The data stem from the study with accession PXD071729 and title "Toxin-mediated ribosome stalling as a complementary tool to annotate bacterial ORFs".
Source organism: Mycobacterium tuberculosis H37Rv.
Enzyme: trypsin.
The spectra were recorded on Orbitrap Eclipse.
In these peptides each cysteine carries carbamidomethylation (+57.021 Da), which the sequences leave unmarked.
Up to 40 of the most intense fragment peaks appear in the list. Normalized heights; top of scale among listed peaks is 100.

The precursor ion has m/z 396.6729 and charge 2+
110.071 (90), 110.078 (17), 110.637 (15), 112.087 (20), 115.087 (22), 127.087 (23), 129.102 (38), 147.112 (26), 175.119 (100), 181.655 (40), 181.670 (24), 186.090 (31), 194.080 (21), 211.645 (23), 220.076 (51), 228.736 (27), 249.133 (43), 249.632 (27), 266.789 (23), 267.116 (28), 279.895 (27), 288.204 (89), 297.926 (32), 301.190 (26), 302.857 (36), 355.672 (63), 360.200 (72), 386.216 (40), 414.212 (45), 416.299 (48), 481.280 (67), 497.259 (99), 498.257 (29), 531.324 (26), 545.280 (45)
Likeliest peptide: CSPM(ox)GPK (0.90)
Mods: oxidation on M4
Elemental formula: C31H53N9O11S2
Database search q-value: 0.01
Protein match: Protein Rv3753c (Rv3753c, O69720)
Observed mass: 791.331 Da
What each peak is:
147.11 y1
301.19 y3
545.28 y5
129.10 y1-18
481.28 y5-64
220.08 a2